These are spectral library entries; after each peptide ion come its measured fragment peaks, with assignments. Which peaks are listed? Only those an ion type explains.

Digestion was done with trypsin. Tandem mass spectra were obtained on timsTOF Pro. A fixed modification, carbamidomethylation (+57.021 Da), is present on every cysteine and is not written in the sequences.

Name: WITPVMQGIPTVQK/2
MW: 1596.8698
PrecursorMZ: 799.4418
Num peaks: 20
272.172 16 a2
300.167 10 b2
374.241 5 y3
401.217 25 b3
475.285 4 y4
554.326 3 y5-H2O
572.338 57 y5
649.856 31 y12++
650.361 37 y12++ iso1
685.422 5 y6
742.441 22 y7
790.933 12 precursor-NH3++
853.471 8 y8-NH3
870.501 15 y8
1001.541 29 y9
1008.534 3 b9-H2O
1026.539 3 b9
1197.661 100 y11
1298.709 80 y12
1597.870 44 precursor
Estimated confidence: high

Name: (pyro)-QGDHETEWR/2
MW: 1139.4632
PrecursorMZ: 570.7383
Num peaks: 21
344.170 19 y2-NH3
361.197 37 y2
393.150 49 a4
403.130 8 b4-H2O
421.145 51 b4
483.182 6 internal DHET
486.706 5 y7++
490.239 18 y3
522.193 9 a5
550.189 20 b5
561.739 12 precursor-H2O++
591.285 47 y4
623.238 8 a6
651.236 21 b6
702.319 9 y5-H2O
720.326 100 y5
752.283 7 a7
762.263 5 b7-H2O
780.275 10 b7
857.387 11 y6
1140.462 84 precursor
Estimated confidence: high

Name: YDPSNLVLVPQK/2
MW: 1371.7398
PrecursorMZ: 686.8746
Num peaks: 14
251.103 13 a2
281.122 10 internal PSN-H2O
299.134 11 internal PSN
372.221 100 y3
412.218 51 internal PSNL
471.289 38 y4
511.285 26 internal PSNLV
547.832 39 y10++
584.372 19 y5
624.369 89 internal PSNLVL
678.359 9 precursor-NH3++
683.441 38 y6
796.524 26 y7
997.604 35 y9
Estimated confidence: high